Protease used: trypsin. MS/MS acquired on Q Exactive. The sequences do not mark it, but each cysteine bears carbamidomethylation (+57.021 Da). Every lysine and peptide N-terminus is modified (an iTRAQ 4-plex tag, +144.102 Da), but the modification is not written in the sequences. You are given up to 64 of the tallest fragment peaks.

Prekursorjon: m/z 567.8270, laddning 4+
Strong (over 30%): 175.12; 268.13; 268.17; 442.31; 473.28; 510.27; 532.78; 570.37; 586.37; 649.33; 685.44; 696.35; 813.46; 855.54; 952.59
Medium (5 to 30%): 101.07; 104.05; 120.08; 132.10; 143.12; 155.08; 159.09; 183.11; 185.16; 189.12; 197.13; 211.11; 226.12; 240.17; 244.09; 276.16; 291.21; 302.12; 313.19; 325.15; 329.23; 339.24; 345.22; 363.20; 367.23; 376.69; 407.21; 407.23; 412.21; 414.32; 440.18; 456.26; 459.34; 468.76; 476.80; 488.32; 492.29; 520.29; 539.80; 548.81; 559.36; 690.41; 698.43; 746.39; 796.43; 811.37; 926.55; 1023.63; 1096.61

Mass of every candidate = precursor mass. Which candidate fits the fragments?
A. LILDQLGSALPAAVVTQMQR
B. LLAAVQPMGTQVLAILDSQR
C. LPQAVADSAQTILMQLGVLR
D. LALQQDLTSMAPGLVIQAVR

D
Count the b and y ions that match: 1 for A, 2 for B, 2 for C and 15 for D.

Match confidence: secure
Annotated peaks: 586.37: y5; 952.59: y9; 813.46: b6; 442.31: b3; 473.28: y4; 570.37: b4; 685.44: y6; 175.12: y1; 268.17: internal PGL; 855.54: y8; 155.08: internal PG; 329.23: b2; 345.22: y3; 476.80: y9(2+); 244.09: internal QD; 104.05: M immonium; 414.32: a3; 698.43: b5; 367.23: internal PGLV; 926.55: b7; 1023.63: y10; 101.07: Q immonium; 1096.61: b9-H2O; 226.12: internal APG; 456.26: y4-NH3; 796.43: b6-NH3; 313.19: internal ALQ